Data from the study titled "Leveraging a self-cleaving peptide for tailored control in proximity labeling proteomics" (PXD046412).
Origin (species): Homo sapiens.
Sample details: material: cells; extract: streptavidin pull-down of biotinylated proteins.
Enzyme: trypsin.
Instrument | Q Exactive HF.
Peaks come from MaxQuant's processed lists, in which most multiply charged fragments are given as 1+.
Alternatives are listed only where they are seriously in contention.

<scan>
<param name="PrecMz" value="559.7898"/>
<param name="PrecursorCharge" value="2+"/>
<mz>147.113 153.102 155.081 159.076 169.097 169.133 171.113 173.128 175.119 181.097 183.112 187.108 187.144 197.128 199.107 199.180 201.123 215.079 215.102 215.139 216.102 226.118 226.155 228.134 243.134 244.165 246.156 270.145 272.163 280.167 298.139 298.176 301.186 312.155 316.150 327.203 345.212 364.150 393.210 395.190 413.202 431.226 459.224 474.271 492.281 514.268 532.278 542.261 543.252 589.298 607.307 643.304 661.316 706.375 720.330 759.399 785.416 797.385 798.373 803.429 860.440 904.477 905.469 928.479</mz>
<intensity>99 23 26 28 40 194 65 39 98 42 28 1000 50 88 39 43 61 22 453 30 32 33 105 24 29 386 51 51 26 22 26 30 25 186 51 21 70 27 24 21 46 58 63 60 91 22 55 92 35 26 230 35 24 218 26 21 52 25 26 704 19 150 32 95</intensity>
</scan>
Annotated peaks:
187.108 a2
803.429 y7
215.102 b2
244.165 y2
607.307 y5
706.375 y6
169.133 int(PV-28)
312.155 int(PVD)
904.477 y8
226.155 y2-18
147.113 y1
492.281 y4
197.128 int(PV)
345.212 y3
171.113 int(TP-28)
459.224 int(PVDF)
201.123 int(VT)
474.271 y4-18
785.416 y7-18
316.150 b3
413.202 b4
181.097 int(TP-18)
199.107 int(TP)
173.128 int(VT-28)
298.176 int(VTP)
183.112 int(VT-18)
364.150 int(DFT)
589.298 y5-18
298.139 b3-18
393.210 y7-18^2+
280.167 int(VTP-18)
395.190 b4-18
327.203 y3-18
Candidate: DVTPVDFTPK
Certainty: high
Molecular formula: C51H79N11O17; Monoisotopic mass: 1117.5655 Da; Bonds covered: 8 of 9; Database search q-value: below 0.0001; Source protein: G patch domain-containing protein 1 (GPATCH1, Q9BRR8); Organism: Homo sapiens; Neutral mass: 1117.565 Da; Order taken from the database: D1-V2